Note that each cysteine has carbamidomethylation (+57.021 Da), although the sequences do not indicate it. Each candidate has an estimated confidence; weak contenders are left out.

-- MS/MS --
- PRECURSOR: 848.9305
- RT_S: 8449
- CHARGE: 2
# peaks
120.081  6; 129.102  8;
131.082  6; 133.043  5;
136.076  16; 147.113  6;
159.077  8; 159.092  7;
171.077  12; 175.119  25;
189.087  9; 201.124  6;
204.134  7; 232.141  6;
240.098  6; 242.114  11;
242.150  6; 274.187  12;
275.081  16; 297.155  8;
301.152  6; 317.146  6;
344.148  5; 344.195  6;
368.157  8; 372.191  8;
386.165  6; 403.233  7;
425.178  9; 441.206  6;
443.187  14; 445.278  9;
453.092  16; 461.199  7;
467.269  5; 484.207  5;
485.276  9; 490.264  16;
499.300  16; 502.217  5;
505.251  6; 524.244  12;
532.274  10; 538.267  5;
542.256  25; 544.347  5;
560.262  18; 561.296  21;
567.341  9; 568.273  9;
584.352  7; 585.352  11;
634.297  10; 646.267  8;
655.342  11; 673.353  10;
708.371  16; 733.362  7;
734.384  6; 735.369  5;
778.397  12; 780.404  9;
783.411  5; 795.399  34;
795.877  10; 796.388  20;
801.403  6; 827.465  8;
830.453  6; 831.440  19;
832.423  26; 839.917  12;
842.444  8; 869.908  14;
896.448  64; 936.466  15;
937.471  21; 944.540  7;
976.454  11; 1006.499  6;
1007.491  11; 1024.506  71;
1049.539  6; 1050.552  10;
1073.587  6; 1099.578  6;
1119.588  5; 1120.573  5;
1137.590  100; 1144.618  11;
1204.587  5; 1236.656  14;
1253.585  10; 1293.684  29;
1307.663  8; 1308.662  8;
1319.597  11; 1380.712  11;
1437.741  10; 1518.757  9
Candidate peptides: {"TSAGSGVLQTSFASEVR": 0.99}
Mods: none | Monoisotopic mass: 1695.8428 Da | Precursor error: +2.2 ppm | Matched intensity: 53% | Bonds covered: 15 of 16
Ions assigned: {"120.081": "imm. F", "131.082": "internal-SA-CO", "159.077": "internal-SA", "171.077": "b_2-H2O", "175.119": "y_1", "189.087": "b_2", "242.114": "b_3-H2O", "242.150": "internal-LQ", "274.187": "y_2", "301.152": "internal-GSGV", "317.146": "b_4", "386.165": "b_5-H2O", "403.233": "y_3", "443.187": "b_6-H2O", "461.199": "b_6", "490.264": "y_4", "532.274": "a_7", "542.256": "b_7-H2O", "560.262": "b_7", "561.296": "y_5", "655.342": "b_8-H2O", "673.353": "b_8", "708.371": "y_6", "795.399": "y_7", "801.403": "b_9", "839.917": "parent-H2O^2", "896.448": "y_8", "1006.499": "y_9-H2O", "1007.491": "y_9-NH3", "1024.506": "y_9", "1119.588": "y_10-H2O", "1120.573": "y_10-NH3", "1137.590": "y_10", "1236.656": "y_11", "1293.684": "y_12", "1380.712": "y_13", "1437.741": "y_14"}

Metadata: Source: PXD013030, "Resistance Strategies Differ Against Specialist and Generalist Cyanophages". Recorded for this sample: organism: Synechococcus; treatment: cyanophage infection. The digest was prepared with trypsin. Fragmentation was carried out by HCD, with Q Exactive as the instrument.